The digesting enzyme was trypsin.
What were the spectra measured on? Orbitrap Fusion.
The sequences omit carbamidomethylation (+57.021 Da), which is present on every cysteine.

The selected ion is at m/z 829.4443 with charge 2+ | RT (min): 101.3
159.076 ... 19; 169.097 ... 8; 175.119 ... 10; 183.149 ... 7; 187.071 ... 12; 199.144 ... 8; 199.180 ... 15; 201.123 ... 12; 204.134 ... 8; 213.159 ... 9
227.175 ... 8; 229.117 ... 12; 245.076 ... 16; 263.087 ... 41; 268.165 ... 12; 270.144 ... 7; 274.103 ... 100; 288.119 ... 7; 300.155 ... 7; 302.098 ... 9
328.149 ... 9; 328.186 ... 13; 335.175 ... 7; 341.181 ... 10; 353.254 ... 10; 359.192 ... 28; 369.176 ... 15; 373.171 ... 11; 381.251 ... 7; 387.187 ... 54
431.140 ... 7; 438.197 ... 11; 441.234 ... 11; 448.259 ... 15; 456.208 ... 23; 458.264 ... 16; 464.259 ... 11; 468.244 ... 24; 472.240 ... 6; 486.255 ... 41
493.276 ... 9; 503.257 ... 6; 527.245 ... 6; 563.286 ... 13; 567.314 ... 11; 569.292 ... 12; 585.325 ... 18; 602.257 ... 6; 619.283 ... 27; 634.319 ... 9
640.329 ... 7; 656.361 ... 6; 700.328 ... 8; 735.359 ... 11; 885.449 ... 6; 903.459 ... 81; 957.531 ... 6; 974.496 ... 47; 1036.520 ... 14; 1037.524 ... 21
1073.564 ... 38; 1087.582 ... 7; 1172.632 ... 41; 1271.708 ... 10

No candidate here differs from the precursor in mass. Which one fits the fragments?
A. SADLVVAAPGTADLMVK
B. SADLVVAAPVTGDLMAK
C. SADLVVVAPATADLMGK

C.

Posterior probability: 99%
Assignments: b2 159.076, int(AP) 169.097, int(AD) 187.071, int(VV) 199.144, int(DL-CO) 201.123, y2 204.134, int(LV) 213.159, int(DL) 229.117, int(VAP) 268.165, int(PAT) 270.144, b3 274.103, int(TAD) 288.119, int(ADL) 300.155, int(DLV) 328.186, y3 335.175, int(APAT) 341.181, a4 359.192, b4-H2O 369.176, b4 387.187, y4 448.259, int(PATAD) 456.208, a5 458.264, b5-H2O 468.244, b5 486.255, y5 563.286, b6-H2O 567.314, int(PATADL) 569.292, b6 585.325, y6 634.319, y9-H2O 885.449, y9 903.459, y10 974.496, y11 1073.564, y12 1172.632, y13 1271.708